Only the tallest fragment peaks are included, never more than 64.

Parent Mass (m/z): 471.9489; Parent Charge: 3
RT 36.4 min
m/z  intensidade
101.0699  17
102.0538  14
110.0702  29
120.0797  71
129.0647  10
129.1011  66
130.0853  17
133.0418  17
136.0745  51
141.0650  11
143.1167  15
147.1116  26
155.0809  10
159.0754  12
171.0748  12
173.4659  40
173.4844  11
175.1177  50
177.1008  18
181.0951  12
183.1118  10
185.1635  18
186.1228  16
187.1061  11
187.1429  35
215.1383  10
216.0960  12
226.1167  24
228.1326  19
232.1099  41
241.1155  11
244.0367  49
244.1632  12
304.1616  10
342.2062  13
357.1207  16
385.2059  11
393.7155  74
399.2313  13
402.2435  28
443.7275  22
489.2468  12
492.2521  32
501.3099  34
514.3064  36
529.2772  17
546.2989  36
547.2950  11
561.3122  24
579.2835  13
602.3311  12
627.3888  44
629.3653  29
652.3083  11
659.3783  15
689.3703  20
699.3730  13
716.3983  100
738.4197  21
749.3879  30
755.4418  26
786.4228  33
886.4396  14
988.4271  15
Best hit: KNVGFIQLNRPK, probability 99%
Theoretical neutral mass: 1412.8252 Da
Mass error: -0.2 ppm
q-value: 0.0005
Neutral mass: 1412.825 Da
Stretches of unproven order: K1-G4, N9-R10
Labelled peaks: Q immonium 101.0699, F immonium 120.0797, y1-H2O 129.1011, y1-NH3 130.0853, y1 147.1116, b2-NH3 226.1167, y2 244.1632, internal VGF 304.1616, b4 399.2313, y4 514.3064, b5-NH3 529.2772, b5 546.2989, y5 627.3888, b6 659.3783, y6-NH3 738.4197, y6 755.4418

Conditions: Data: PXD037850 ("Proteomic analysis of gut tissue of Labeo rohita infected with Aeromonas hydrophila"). The analysed material came from Labeo rohita. Experimental condition: material: intestine tissue; treatment: vehicle (PBS injection); time: 48 hours post infection. Protease for the digest: trypsin. These are HCD spectra acquired on Orbitrap Fusion.